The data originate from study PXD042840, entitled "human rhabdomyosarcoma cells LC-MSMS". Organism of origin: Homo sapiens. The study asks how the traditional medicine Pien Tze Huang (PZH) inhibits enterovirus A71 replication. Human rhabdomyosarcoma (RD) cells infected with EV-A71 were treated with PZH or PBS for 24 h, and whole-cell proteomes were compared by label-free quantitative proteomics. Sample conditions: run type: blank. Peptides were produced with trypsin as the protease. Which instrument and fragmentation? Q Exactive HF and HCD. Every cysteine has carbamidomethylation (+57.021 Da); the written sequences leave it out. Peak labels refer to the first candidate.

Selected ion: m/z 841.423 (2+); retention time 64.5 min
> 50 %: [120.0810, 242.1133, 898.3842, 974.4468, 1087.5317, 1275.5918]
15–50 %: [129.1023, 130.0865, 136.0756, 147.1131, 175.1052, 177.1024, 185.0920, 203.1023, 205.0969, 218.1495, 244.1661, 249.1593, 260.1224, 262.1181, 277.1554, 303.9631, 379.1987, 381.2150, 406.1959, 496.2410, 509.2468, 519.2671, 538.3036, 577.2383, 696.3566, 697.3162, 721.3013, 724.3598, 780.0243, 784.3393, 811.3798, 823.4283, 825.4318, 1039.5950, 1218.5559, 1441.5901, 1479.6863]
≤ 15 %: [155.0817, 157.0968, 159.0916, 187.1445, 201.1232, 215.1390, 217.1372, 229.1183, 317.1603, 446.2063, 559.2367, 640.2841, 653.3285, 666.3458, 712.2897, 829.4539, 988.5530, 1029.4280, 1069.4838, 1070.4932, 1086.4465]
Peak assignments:
mz,ion
120.0810,immonium F
244.1661,y2
129.1023,y1-H2O
130.0865,y1-NH3
147.1131,y1
538.3036,y4
724.3598,y6
823.4283,y7
187.1445,a2
215.1390,b2
653.3285,y5
Assignment: ITSEAEDLVAN[Deamidated]FFPK (very likely)
Theoretical neutral mass: 1680.8247 Da | Matched intensity: 19% | Backbone bonds with an ion: 7 of 14 | Organism: Homo sapiens | Neutral mass: 1680.831 Da | Residues the ladder does not order: I1-T2, S3-L8